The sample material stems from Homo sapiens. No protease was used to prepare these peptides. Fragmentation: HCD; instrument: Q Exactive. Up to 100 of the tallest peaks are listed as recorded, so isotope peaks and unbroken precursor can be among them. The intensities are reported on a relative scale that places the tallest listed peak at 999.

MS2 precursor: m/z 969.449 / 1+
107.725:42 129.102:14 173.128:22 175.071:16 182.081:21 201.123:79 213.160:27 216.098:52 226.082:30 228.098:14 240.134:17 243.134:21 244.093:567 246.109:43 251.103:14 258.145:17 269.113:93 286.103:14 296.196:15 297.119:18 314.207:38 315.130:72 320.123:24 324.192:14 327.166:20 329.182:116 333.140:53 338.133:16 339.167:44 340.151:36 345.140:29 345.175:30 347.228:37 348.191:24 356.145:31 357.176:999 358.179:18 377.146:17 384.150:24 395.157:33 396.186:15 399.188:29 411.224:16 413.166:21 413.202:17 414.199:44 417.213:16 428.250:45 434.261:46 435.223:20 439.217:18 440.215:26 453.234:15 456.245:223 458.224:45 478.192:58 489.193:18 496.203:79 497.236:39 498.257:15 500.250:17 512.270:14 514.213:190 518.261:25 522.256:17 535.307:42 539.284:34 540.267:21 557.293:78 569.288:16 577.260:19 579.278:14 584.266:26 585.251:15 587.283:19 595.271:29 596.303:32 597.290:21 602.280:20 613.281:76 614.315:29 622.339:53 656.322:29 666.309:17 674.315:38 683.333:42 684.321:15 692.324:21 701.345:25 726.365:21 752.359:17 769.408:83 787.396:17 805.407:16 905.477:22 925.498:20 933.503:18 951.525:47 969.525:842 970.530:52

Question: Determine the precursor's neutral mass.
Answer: Using (m/z − 1.00728) × 1, the mass is 968.442 Da.

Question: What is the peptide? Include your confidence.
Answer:
1) NELVTGSSY, 99%

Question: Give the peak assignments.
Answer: int. VT-CO 173.128, int. SS 175.071, y1 182.081, int. VT 201.123, int. LV 213.160, a2 216.098, int. TGS-H2O 228.098, int. VTG-H2O 240.134, int. EL 243.134, b2 244.093, int. TGS 246.109, y2-H2O 251.103, int. VTG 258.145, y2 269.113, int. LVT-H2O 296.196, int. LVT 314.207, a3 329.182, int. TGSS 333.140, y3-H2O 338.133, int. VTGS 345.175, y3 356.145, b3 357.176, b3 isotope 358.179, y4-H2O 395.157, y4 413.166, a4 428.250, b4-NH3 439.217, b4 456.245, y5-H2O 496.203, y5 514.213, b5-H2O 539.284, b5-NH3 540.267, b5 557.293, y6-H2O 595.271, b6-H2O 596.303, b6-NH3 597.290, y6 613.281, b6 614.315, b7-H2O 683.333, b7-NH3 684.321, b7 701.345, y7 726.365

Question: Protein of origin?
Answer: Aladin (AAAS, Q9NRG9), residues 23 to 31.